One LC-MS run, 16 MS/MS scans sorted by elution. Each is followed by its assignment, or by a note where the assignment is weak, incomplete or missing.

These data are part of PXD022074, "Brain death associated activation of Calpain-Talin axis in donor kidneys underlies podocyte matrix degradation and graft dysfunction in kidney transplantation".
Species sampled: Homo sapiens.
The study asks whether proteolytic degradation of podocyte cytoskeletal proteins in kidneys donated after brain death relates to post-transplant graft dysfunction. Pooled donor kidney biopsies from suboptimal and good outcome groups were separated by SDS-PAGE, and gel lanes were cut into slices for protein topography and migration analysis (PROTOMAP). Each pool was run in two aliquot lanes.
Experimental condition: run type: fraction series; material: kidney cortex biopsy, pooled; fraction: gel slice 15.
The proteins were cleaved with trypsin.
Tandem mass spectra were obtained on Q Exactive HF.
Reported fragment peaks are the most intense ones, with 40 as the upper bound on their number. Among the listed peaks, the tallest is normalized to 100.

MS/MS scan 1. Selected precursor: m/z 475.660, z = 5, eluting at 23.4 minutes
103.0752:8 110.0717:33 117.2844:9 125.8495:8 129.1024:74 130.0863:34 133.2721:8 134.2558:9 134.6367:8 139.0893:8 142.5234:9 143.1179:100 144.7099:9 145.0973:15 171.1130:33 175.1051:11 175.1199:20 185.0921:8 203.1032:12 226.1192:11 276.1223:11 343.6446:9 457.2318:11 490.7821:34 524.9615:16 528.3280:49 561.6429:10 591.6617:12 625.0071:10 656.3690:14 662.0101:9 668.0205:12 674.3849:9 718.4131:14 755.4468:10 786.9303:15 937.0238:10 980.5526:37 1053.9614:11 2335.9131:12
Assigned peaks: 110.0717: Imm-H, 143.1179: a_2, 171.1130: b_2, 175.1199: y_1, 185.0921: internal TT-H2O, 203.1032: internal TT, 226.1192: internal PQ, 490.7821: y_8(2+), 524.9615: y_14(3+), 528.3280: y_4, 625.0071: y_17(3+), 668.0205: y_18(3+), 674.3849: y_12-NH3(2+), 718.4131: y_13(2+), 755.4468: y_6, 786.9303: y_14(2+), 937.0238: y_17(2+), 980.5526: y_8
Shortlist:
1. AVTTETAQHAQGAKPQVQPQKR [0.90]
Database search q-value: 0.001 | Measured neutral mass: 2373.264 Da

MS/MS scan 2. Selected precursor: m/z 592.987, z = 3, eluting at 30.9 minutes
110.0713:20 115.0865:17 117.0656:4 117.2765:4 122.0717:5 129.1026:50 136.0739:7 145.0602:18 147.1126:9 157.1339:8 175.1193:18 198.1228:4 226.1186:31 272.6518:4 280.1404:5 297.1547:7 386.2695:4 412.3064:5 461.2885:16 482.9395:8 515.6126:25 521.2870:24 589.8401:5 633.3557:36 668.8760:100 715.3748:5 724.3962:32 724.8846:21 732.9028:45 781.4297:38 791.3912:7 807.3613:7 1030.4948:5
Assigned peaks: 110.0713: Imm-H, 117.0656: a_2, 145.0602: b_2, 175.1193: y_1, 198.1228: internal PQ-CO, 226.1186: internal PQ, 297.1547: internal APQ, 461.2885: y_8(2+), 521.2870: y_15(3+), 589.8401: y_11(2+), 633.3557: y_12(2+), 668.8760: y_13(2+), 724.3962: y_14-NH3(2+), 732.9028: y_14(2+), 781.4297: y_15(2+)
Shortlist:
1. SGAPQASAADVVVVHGRR [0.90]
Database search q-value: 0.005 | Measured neutral mass: 1775.939 Da

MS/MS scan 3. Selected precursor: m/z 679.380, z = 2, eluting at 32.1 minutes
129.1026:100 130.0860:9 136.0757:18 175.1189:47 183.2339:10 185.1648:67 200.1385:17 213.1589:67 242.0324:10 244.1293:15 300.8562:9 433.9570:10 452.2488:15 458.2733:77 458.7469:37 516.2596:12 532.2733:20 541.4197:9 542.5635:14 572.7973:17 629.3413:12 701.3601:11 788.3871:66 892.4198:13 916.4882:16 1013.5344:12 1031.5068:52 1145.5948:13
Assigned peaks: 175.1189: y_1, 185.1648: a_2, 213.1589: b_2, 244.1293: internal DK, 458.2733: y_4, 458.7469: y_8(2+), 516.2596: y_9(2+), 572.7973: y_10(2+), 629.3413: y_11(2+), 701.3601: y_6, 788.3871: y_7, 916.4882: y_8, 1031.5068: y_9
Shortlist:
1. VLLDKSNEPSVR with an M+1 precursor [0.99]
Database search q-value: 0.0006 | Measured neutral mass: 1356.745 Da (M+1 peak)

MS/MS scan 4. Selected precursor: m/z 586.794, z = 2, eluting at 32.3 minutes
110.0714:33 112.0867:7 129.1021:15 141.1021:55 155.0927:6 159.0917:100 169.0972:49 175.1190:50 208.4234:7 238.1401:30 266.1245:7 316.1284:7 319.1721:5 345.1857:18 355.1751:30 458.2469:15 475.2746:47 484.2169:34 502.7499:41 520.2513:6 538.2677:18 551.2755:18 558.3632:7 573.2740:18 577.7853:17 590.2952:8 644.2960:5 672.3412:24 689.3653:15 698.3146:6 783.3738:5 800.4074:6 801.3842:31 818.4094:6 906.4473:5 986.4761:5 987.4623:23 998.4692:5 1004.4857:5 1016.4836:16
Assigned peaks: 112.0867: Imm-R-NH3, 141.1021: a_2, 159.0917: Imm-W, 169.0972: b_2, 175.1190: y_1, 316.1284: internal WE, 345.1857: y_6(2+), 355.1751: b_3, 458.2469: y_4-NH3, 475.2746: y_4, 484.2169: b_4, 502.7499: y_8(2+), 538.2677: y_9(2+), 573.2740: y_5-NH3, 577.7853: precursor-H2O(2+), 590.2952: y_5, 672.3412: y_6-NH3, 689.3653: y_6, 698.3146: b_6, 800.4074: y_7-H2O, 801.3842: y_7-NH3, 818.4094: y_7, 986.4761: y_8-H2O, 987.4623: y_8-NH3, 998.4692: b_9, 1004.4857: y_8
Shortlist:
1. (+26.02)-AAWEVDSGRR [0.90]
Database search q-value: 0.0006 | Measured neutral mass: 1171.573 Da

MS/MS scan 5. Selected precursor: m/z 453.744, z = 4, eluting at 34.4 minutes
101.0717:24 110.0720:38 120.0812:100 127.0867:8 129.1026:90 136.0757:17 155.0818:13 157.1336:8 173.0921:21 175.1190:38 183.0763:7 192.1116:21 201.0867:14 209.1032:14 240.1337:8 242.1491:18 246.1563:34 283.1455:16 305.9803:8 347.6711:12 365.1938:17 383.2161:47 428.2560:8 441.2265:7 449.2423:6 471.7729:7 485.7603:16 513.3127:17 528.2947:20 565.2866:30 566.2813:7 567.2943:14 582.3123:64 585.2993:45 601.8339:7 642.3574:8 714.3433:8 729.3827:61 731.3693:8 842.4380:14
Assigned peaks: 101.0717: Imm-Q, 110.0720: Imm-H, 120.0812: Imm-F, 173.0921: a_2, 175.1190: y_1, 183.0763: b_2-H2O, 192.1116: y_3(2+), 201.0867: b_2, 209.1032: internal AH, 242.1491: internal GAL, 246.1563: y_2, 283.1455: y_5-NH3(2+), 365.1938: y_6(2+), 383.2161: y_3, 441.2265: b_8-H2O(2+), 449.2423: precursor-H2O(4+), 565.2866: y_5-NH3, 567.2943: b_5-H2O, 582.3123: y_5, 585.2993: b_5, 714.3433: b_6, 729.3827: y_6, 842.4380: b_7
Shortlist:
1. (+42.01)-ASLRDEKGALFQAHAR [0.85]
2. another sequence or form [0.15]
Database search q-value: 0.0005 | Measured neutral mass: 1810.947 Da

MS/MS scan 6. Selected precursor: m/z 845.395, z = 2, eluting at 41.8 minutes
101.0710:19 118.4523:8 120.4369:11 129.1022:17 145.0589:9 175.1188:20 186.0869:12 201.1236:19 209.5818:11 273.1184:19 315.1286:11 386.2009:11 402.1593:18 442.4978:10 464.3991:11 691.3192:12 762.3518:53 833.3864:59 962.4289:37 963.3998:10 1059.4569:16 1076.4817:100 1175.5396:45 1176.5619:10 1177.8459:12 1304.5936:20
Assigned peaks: 101.0710: Imm-Q, 145.0589: internal SG, 175.1188: y_1, 186.0869: internal GQ, 201.1236: b_2, 273.1184: internal SGQ, 315.1286: internal GQE, 386.2009: b_4, 402.1593: internal SGQE, 691.3192: y_5, 762.3518: y_6, 833.3864: y_7, 962.4289: y_8, 1059.4569: y_9-NH3, 1076.4817: y_9, 1175.5396: y_10, 1304.5936: y_11
Shortlist:
1. ISGQEVNEAAC(+57.02)D(+57.02)IAR [0.70]
2. another sequence or form [0.30]
Measured neutral mass: 1688.775 Da

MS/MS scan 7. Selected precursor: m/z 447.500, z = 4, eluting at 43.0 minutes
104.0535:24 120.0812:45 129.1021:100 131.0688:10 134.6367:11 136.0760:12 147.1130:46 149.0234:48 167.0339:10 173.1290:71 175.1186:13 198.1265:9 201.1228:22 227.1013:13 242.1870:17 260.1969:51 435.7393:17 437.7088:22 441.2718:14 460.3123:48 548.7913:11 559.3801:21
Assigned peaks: 104.0535: Imm-M, 129.1021: y_1-H2O, 147.1130: y_1, 242.1870: b_2, 260.1969: y_2, 435.7393: b_8(2+), 460.3123: y_4, 548.7913: b_10(2+), 559.3801: y_5
Shortlist:
1. LKDQDKAAPEMVSLLK with an M+1 precursor [0.90]
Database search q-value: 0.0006 | Measured neutral mass: 1785.971 Da (M+1 peak)

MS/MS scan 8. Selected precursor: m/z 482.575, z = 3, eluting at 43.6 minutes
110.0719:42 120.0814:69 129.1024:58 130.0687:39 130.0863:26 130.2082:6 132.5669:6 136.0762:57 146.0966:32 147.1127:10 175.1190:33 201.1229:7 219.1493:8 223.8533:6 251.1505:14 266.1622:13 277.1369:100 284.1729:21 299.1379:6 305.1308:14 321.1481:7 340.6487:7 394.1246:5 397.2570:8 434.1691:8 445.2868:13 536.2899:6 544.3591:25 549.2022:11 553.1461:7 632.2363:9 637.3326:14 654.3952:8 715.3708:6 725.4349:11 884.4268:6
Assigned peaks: 110.0719: Imm-H, 120.0814: Imm-F, 129.1024: y_1-H2O, 130.0863: y_1-NH3, 146.0966: a_1, 147.1127: y_1, 251.1505: internal LH, 266.1622: y_2-H2O, 277.1369: a_2, 284.1729: y_2, 305.1308: b_2, 397.2570: y_3, 434.1691: b_3, 549.2022: b_4, 632.2363: b_5-H2O, 654.3952: y_5, 725.4349: y_6
Shortlist:
1. (+26.02)-FMEDTAAEKLHK [0.85]
2. another sequence or form [0.15]
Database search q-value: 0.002 | Measured neutral mass: 1444.703 Da

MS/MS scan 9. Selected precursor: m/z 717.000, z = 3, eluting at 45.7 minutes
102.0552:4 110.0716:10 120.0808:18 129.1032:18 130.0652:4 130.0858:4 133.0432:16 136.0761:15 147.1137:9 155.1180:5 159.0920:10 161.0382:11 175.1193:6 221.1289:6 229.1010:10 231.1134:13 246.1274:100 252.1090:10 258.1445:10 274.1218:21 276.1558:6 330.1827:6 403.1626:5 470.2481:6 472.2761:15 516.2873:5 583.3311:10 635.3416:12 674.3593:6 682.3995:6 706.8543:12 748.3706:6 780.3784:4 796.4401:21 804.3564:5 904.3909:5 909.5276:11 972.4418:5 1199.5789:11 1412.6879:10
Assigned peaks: 102.0552: Imm-E, 129.1032: y_1-H2O, 130.0858: y_1-NH3, 133.0432: a_1, 136.0761: Imm-Y, 147.1137: y_1, 159.0920: Imm-W, 246.1274: a_2, 258.1445: y_2-H2O, 274.1218: b_2, 276.1558: y_2, 403.1626: b_3, 472.2761: y_4, 635.3416: y_5, 706.8543: y_13(2+), 748.3706: y_14-CH4SO(2+), 780.3784: y_14(2+), 1199.5789: y_10, 1412.6879: y_13
Shortlist:
1. C(+57.02)IEWM(+15.99)GGVGYTKDYPVEK with an M+1 precursor [0.95]
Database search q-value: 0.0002 | Measured neutral mass: 2147.978 Da (M+1 peak)

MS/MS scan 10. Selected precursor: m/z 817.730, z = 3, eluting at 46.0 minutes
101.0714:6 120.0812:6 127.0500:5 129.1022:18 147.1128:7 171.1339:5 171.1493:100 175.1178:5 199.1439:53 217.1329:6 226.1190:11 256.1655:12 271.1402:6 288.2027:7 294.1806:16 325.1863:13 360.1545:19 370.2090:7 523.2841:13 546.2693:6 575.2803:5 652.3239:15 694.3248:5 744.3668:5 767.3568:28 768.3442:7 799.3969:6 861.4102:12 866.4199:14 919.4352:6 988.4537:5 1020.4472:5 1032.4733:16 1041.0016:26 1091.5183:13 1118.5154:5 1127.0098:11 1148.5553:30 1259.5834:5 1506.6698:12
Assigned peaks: 101.0714: Imm-Q, 120.0812: Imm-F, 129.1022: y_1-H2O, 147.1128: y_1, 171.1493: a_2, 199.1439: b_2, 226.1190: internal PQ, 256.1655: b_3, 271.1402: internal VGN, 294.1806: y_2, 325.1863: internal PQV, 360.1545: internal PFD, 370.2090: b_4, 523.2841: y_4, 546.2693: y_9(2+), 575.2803: internal PFDSK, 652.3239: y_5, 694.3248: y_12-H2O(2+), 767.3568: y_6, 861.4102: y_15(2+), 866.4199: y_7, 1032.4733: y_18-NH3(2+), 1041.0016: y_18(2+), 1091.5183: y_9, 1148.5553: y_10, 1259.5834: y_11-NH3
Shortlist:
1. VVGNPFDSKTEQGPQVDETQFK with an M+1 precursor [0.65]
2. VVGN(+0.98)PFDSKTEQGPQVDETQFK [0.20]
3. another sequence or form [0.15]
Measured neutral mass: 2450.168 Da (M+1 peak)

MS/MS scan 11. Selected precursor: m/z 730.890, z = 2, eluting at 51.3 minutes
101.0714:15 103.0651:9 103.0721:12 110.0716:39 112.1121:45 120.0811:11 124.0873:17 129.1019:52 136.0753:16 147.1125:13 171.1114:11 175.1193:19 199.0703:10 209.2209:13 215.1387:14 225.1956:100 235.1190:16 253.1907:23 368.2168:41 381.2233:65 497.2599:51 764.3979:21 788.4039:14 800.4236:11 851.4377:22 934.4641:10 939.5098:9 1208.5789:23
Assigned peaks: 110.0716: Imm-H, 112.1121: a_1, 129.1019: y_1-H2O, 147.1125: y_1, 225.1956: a_2, 235.1190: internal PH, 253.1907: b_2, 368.2168: b_3, 381.2233: y_3, 497.2599: b_4, 764.3979: y_7, 851.4377: y_8, 1208.5789: y_11
Shortlist:
1. (+26.02)-LLDELSPNTAPHK [0.90]
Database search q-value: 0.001 | Measured neutral mass: 1459.765 Da

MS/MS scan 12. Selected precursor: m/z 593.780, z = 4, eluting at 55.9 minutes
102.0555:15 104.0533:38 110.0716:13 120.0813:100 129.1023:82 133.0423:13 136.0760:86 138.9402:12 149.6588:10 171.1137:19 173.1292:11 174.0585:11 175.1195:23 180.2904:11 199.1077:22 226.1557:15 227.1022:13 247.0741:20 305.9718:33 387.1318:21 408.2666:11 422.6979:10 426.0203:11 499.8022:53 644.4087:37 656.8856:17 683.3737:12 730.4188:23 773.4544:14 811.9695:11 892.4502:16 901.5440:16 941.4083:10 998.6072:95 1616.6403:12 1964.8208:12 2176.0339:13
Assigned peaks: 102.0555: Imm-E, 104.0533: Imm-M, 120.0813: Imm-F, 133.0423: Imm-C(cam), 136.0760: Imm-Y, 175.1195: y_1, 199.1077: internal PE-CO, 226.1557: internal PK, 227.1022: internal PE, 247.0741: b_2, 387.1318: internal PEC(+57.02), 499.8022: y_8(2+), 644.4087: y_5, 656.8856: y_11(2+), 730.4188: y_12(2+), 773.4544: y_6, 901.5440: y_7, 998.6072: y_8
Shortlist:
1. MDDPEC(+57.02)YFNSLPKELEVKR with an M+2 precursor [0.90]
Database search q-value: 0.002 | Measured neutral mass: 2371.091 Da (M+2 peak)

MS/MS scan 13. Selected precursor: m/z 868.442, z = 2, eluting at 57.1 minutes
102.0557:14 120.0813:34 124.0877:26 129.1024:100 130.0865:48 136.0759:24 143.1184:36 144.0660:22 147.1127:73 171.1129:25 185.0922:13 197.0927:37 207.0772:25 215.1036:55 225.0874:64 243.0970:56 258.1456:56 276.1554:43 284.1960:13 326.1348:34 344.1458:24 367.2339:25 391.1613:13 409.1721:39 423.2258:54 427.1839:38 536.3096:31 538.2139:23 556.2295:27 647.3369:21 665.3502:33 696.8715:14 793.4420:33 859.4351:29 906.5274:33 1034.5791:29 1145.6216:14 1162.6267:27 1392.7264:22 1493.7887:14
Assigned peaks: 102.0557: Imm-E, 120.0813: Imm-F, 129.1024: y_1-H2O, 130.0865: y_1-NH3, 144.0660: a_1, 147.1127: y_1, 215.1036: a_2, 225.0874: b_2-H2O, 243.0970: b_2, 258.1456: y_2-H2O, 276.1554: y_2, 326.1348: b_3-H2O, 344.1458: b_3, 423.2258: y_3, 427.1839: b_4-H2O, 536.3096: y_4, 556.2295: b_5-H2O, 647.3369: y_5-H2O, 665.3502: y_5, 696.8715: y_11(2+), 793.4420: y_6, 859.4351: precursor-H2O(2+), 906.5274: y_7, 1034.5791: y_8, 1145.6216: y_9-NH3, 1162.6267: y_9, 1392.7264: y_11, 1493.7887: y_12
Shortlist:
1. (+42.01)-EATTEQQLKELFEK [0.85]
2. another sequence or form [0.15]
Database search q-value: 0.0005 | Measured neutral mass: 1734.869 Da

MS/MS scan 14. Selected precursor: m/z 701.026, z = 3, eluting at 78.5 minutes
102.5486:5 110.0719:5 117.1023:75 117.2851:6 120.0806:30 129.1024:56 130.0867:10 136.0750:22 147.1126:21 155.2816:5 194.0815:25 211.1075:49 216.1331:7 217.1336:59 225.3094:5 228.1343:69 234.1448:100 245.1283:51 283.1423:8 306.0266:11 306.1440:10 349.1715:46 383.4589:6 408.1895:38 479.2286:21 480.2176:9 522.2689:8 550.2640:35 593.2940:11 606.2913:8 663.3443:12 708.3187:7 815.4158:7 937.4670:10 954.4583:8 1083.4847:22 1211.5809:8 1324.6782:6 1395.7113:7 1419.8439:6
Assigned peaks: 120.0806: Imm-F, 129.1024: y_1-H2O, 130.0867: y_1-NH3, 136.0750: Imm-Y, 147.1126: y_1, 211.1075: b_2-NH3, 216.1331: y_2-H2O, 217.1336: internal PF-CO, 228.1343: b_2, 234.1448: y_2, 245.1283: internal PF, 306.1440: internal YAA, 349.1715: y_3, 408.1895: internal PFY, 479.2286: internal PFYA, 480.2176: y_4, 550.2640: internal PFYAA, 593.2940: y_5, 606.2913: y_10(2+), 663.3443: internal PFYAAL, 708.3187: y_6, 815.4158: y_14(2+), 937.4670: y_16(2+), 954.4583: y_8, 1083.4847: y_9, 1211.5809: y_10, 1324.6782: y_11, 1395.7113: y_12
Shortlist:
1. VQPFYAALKEFVDLMN(+0.98)SK [0.99]
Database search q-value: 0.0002 | Measured neutral mass: 2100.056 Da

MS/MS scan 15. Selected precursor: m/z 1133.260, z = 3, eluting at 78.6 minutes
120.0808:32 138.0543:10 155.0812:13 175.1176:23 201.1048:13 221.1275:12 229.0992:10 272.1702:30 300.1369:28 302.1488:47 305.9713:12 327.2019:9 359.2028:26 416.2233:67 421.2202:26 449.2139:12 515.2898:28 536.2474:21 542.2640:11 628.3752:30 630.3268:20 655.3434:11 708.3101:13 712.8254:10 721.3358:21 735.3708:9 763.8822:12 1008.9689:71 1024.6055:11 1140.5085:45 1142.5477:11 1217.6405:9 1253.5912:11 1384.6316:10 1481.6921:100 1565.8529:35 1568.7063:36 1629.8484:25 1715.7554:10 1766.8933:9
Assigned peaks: 175.1176: y_1, 272.1702: y_2, 300.1369: internal PMA, 327.2019: b_3, 359.2028: y_3, 416.2233: y_4, 515.2898: y_5, 542.2640: internal PMALE, 628.3752: y_6, 655.3434: internal PMALEL, 712.8254: b_13-NH3(2+), 721.3358: b_13(2+), 1024.6055: y_10-CH4SO, 1142.5477: b_10, 1217.6405: y_11, 1384.6316: b_12, 1565.8529: y_15-CH4SO, 1629.8484: y_15, 1766.8933: b_16
Shortlist:
1. VNLIGEHTDYNQGLVLPMALELM(+15.99)TVLVGSPR with an M+2 precursor [0.85]
2. another sequence or form [0.15]
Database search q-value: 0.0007 | Measured neutral mass: 3396.758 Da (M+2 peak)

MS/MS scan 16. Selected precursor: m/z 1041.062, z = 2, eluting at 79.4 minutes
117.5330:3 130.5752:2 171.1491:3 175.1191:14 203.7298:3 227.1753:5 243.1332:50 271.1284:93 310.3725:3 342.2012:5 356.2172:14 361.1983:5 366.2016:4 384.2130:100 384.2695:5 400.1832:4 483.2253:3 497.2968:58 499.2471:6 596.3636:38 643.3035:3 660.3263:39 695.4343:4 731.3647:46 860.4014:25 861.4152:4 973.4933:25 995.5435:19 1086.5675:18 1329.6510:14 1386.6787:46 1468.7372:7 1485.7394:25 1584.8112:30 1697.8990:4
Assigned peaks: 175.1191: y_1, 227.1753: internal IL, 243.1332: a_2, 271.1284: b_2, 356.2172: a_3, 361.1983: y_2, 366.2016: b_3-H2O, 384.2130: b_3, 400.1832: internal VGNE, 497.2968: b_4, 596.3636: b_5, 643.3035: y_5-NH3, 660.3263: y_5, 695.4343: b_6, 731.3647: y_6, 860.4014: y_7, 973.4933: y_8, 995.5435: b_9, 1086.5675: y_9, 1329.6510: y_11, 1386.6787: y_12, 1468.7372: y_13-NH3, 1485.7394: y_13, 1584.8112: y_14, 1697.8990: y_15
Shortlist:
1. (+42.01)-DILIVVGNEIIEAPMAWR [0.85]
2. another sequence or form [0.15]
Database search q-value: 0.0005 | Measured neutral mass: 2080.109 Da